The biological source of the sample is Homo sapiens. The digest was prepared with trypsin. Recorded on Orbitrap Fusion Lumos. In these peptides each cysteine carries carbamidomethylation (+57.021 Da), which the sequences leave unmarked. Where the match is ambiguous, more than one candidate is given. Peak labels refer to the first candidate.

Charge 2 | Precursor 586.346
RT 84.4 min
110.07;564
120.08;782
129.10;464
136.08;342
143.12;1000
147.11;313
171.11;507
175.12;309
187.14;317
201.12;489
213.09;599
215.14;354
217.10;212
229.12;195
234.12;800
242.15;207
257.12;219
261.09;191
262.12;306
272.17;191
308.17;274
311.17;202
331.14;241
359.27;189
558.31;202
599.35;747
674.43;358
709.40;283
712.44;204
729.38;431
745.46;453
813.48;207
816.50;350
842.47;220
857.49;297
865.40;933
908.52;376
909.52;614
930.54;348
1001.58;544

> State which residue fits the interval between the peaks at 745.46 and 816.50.
The spacing of 71.04 matches alanine (A), whose residue mass is 71.04.

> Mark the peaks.
147.11	y1 +K
359.27	y3 +VL
674.43	y6 +AML
745.46	y7 +A
816.50	y8 +A
930.54	y9 +N
1001.58	y10 +A
171.11	b2 +AV
242.15	b3 +A
129.10	y1-H2O
143.12	a2
257.12	internal ANA

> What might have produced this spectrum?
#1 AVANAAAMLVLK (confidence 0.99)